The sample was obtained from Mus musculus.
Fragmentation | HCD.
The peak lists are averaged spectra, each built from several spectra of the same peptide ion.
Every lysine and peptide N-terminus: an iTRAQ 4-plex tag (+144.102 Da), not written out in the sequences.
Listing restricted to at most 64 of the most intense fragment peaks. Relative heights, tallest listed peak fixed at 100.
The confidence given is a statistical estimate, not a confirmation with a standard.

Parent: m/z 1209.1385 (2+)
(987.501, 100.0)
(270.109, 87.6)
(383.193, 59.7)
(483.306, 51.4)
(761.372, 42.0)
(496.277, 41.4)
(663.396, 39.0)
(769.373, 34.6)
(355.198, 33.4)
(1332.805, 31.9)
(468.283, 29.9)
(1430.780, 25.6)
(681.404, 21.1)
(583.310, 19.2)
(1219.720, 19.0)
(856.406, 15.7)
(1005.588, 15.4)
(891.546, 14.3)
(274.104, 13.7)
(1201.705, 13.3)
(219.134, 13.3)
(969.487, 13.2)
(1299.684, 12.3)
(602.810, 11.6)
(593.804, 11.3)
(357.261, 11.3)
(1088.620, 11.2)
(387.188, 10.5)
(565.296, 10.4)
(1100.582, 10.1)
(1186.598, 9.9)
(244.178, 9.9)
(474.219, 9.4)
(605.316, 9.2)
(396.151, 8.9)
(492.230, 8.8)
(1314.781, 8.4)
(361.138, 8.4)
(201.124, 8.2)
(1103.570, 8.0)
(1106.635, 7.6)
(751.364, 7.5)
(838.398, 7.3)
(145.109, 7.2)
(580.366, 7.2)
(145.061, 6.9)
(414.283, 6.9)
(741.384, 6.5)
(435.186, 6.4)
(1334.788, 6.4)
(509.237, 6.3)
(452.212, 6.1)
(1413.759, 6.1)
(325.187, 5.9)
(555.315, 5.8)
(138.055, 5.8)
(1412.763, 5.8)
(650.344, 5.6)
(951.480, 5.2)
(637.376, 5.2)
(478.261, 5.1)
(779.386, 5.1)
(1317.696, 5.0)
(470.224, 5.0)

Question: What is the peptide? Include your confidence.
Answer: VIGS(ph)PTPLNTLLPGDLLSGESI
Confidence in the match: 0.95

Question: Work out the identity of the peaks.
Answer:
mz,ion
987.501,y10
270.109,int(PGD)
383.193,int(LPGD)
483.306,b4-H3PO4
761.372,b6-H2O
496.277,int(PGDLL)
1332.805,b12-H3PO4
1430.780,b12
681.404,b6-H3PO4
583.310,int(PGDLLS)
1219.720,b11-H3PO4
1005.588,b9-H3PO4
891.546,b8-H3PO4
274.104,int(SGE)
219.134,y2
969.487,y10-H2O
1299.684,b11-H2O
357.261,b2
387.188,y4-H2O
1100.582,y11
1186.598,b10-H2O
244.178,b1
474.219,y5-H2O
605.316,y6
492.230,y5
361.138,int(SGES)
201.124,y2-H2O
1103.570,b9
1106.635,b10-H3PO4
145.109,whole tag
580.366,b5-H3PO4
145.061,int(SG)
414.283,b3
1413.759,b12-NH3
325.187,int(PLN)
1412.763,b12-H2O
779.386,b6
1317.696,b11

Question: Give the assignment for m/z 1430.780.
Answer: m/z 1430.780 is labelled b12, which refers to the first 12 residues (VIGSPTPLNTLL), charge 1+.

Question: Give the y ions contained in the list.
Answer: y2, y5, y6, y10 and y11.